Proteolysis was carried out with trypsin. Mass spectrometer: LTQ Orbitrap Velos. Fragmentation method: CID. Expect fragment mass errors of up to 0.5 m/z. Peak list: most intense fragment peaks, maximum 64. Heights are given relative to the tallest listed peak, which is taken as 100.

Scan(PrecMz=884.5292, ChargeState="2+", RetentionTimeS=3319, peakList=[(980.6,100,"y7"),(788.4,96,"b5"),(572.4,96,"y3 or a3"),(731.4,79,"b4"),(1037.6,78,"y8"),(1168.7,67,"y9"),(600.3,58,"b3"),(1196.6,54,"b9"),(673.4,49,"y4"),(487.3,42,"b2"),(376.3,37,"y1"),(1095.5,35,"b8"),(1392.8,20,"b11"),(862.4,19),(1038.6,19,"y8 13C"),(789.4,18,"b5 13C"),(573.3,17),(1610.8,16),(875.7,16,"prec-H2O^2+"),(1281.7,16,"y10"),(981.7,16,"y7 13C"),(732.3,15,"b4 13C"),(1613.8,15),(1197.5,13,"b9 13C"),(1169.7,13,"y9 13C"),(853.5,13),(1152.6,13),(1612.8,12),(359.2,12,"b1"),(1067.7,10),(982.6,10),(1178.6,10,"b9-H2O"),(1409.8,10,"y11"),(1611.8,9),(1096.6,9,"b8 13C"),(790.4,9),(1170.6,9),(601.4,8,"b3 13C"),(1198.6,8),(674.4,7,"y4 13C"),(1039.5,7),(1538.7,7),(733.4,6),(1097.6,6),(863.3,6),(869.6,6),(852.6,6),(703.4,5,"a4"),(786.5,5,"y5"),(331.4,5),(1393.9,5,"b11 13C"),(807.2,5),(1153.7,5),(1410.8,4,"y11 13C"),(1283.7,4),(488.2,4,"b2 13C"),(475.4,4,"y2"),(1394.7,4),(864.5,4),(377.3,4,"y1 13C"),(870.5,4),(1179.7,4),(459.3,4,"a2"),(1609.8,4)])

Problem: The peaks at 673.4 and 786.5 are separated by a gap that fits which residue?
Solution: The interval measures 113.1 and matches leucine or isoleucine (L/I), residue mass 113.1.

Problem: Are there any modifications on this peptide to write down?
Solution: Yes, the following: a TMT 6/10/11-plex tag on the N-terminus and a TMT 6/10/11-plex tag on K12.

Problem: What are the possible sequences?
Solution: [TMT6plex]-EQIMGPPITPVK[TMT6plex] [almost certain, 99%]